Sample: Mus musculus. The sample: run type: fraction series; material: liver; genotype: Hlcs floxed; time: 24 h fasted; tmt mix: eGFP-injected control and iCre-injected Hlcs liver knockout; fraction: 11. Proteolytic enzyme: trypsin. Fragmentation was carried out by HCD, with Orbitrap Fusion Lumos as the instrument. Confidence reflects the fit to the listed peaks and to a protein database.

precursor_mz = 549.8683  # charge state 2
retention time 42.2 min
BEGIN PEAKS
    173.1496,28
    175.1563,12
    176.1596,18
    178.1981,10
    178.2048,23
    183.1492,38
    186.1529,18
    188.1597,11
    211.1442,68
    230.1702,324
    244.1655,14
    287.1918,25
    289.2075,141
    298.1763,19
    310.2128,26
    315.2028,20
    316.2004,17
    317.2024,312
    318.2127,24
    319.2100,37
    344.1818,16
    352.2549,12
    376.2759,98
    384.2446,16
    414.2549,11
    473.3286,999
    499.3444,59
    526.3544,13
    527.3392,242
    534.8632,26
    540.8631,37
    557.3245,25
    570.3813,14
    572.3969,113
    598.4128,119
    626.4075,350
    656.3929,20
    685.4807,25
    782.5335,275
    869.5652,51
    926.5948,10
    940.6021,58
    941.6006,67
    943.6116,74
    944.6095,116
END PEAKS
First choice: GLSRIVPK[+229.1629] (0.90)
Formula: C47[13C]4H92N13[15N]O12 | Mass error: +8.8 ppm | Intensity explained: 40% | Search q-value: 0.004 | Protein match: AF4/FMR2 family member 3 (Aff3, P51827) | Position in protein: 680-687 | Neutral mass: 1097.722 Da | Order taken from the database: G1-R4
Ions assigned: whole tag (230.1702), IVP internal (310.2128), y1 (376.2759), y2 (473.3286), parent-H2O++ (540.8631), y3 (572.3969), y4 (685.4807)